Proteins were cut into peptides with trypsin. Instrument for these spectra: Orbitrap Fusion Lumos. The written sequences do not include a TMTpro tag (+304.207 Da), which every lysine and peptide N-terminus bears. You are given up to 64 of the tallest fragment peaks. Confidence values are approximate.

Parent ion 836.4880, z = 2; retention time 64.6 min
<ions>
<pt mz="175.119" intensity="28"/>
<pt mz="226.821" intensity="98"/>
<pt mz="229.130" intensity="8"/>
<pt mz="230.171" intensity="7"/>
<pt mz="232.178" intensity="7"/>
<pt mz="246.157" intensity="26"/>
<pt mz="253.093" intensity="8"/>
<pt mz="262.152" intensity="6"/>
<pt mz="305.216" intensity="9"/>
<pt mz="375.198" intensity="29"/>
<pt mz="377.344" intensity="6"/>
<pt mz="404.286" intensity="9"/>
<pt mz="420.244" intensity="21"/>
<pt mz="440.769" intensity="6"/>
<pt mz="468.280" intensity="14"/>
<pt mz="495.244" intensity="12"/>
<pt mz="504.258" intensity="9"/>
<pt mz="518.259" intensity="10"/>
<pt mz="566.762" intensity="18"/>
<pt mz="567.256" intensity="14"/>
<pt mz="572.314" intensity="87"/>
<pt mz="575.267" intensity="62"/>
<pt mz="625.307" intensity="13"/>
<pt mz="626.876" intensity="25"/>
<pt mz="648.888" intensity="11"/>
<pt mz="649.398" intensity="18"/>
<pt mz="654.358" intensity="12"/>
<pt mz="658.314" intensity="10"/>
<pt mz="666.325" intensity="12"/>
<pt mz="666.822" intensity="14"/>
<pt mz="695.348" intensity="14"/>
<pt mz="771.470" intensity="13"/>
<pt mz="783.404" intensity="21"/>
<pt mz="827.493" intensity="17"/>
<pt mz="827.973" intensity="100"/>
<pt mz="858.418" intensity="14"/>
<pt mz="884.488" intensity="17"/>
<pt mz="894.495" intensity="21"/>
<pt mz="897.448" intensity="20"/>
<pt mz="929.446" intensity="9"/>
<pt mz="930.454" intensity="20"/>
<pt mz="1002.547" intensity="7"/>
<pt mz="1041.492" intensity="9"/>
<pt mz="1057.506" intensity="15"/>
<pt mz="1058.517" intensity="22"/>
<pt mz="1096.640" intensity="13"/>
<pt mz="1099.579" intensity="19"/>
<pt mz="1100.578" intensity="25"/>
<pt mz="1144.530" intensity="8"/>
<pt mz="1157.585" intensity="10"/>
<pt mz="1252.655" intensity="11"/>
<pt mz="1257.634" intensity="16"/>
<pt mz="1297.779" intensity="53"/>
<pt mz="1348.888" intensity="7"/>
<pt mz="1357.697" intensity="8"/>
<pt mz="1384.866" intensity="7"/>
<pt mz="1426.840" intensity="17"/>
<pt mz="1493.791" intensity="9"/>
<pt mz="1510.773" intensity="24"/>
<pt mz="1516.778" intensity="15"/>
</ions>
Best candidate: DRLVPIIADEAR, 98%
Mods: only the fixed ones; Molecular formula: C67[13C]7H127N19[15N]2O22; Calculated mass: 1670.9640 Da; Explained intensity: 34%; Cleavages seen: 6 of 11
Marked peaks: 175.119: y(1); 246.157: y(2); 375.198: y(3); 884.488: y(8); 1096.640: y(10); 626.876: y(11)^2; 420.244: b(1); 1297.779: b(9); 649.398: b(9)^2; 1426.840: b(10); 229.130: y(2)-17; 771.470: b(4)-17; 827.493: parent-18^2; 827.973: parent-17^2; 305.216: whole tag
Likely interfering peptide: YWENHDVTVQAYSSAQFR (3+), giving 654.358: b(2); 695.348: y(6); 783.404: b(3); 858.418: y(7); 897.448: b(4); 929.446: y(8); 1057.506: y(9); 1257.634: y(11)